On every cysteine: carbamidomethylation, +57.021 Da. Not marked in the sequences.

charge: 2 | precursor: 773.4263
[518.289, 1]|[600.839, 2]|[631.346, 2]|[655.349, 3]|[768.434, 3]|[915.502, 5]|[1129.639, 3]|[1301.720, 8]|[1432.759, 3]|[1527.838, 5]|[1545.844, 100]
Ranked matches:
1) LMTAK(+86.04)FLHTEIR - high
Modified residues: hydroxyisobutyrylation on K5 | Chemical formula: C70H116N18O19S | Mass error: -0.3 ppm | Share of listed intensity explained: 96% | Bonds covered: 8 of 11 | From protein: Presequence protease, mitochondrial (Pitrm1, Q8K411) | Protein positions: 888-899 | Taxon: Mus musculus | Stretches of unproven order: T9-R12
Peak labels:
ion	m/z
y4	518.289
y9 2+	600.839
b5	631.346
y5	655.349
y6	768.434
y7	915.502
y8	1129.639
y10	1301.720
y11	1432.759
p	1545.844

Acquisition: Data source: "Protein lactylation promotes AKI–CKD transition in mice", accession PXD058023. Material from Mus musculus was analysed. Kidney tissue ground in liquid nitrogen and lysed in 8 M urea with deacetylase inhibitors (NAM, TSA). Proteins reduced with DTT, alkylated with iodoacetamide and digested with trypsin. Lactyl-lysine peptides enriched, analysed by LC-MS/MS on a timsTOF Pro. Peptides were produced with trypsin as the protease. The mass spectrometer was timsTOF Pro. Charge deconvolution was applied to those fragments whose charge was readable.